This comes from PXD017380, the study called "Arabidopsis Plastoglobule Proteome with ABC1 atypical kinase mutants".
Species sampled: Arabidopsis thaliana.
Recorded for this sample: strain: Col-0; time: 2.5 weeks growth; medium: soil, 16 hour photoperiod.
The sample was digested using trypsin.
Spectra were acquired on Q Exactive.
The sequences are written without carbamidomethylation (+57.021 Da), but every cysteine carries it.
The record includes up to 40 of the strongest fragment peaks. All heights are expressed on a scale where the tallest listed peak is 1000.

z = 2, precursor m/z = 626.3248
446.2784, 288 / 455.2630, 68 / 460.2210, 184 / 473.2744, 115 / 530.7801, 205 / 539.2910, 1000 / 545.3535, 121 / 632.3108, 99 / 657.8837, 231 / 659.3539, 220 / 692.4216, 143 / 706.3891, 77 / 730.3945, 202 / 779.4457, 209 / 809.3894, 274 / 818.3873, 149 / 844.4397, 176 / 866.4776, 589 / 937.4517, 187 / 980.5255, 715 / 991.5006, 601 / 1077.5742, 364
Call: SSPNSSFVWIK
Probability: 99%
Elemental formula: C58H86N14O17; Precursor error: +4.4 ppm; Explained intensity: 58%; Backbone bonds with an ion: 7 of 10; Neutral mass: 1250.635 Da
Marked peaks: 446.2784 y3 | 545.3535 y4 | 692.4216 y5 | 779.4457 y6 | 866.4776 y7 | 980.5255 y8 | 1077.5742 y9 | 539.2910 y9(2+) | 530.7801 y9-NH3(2+)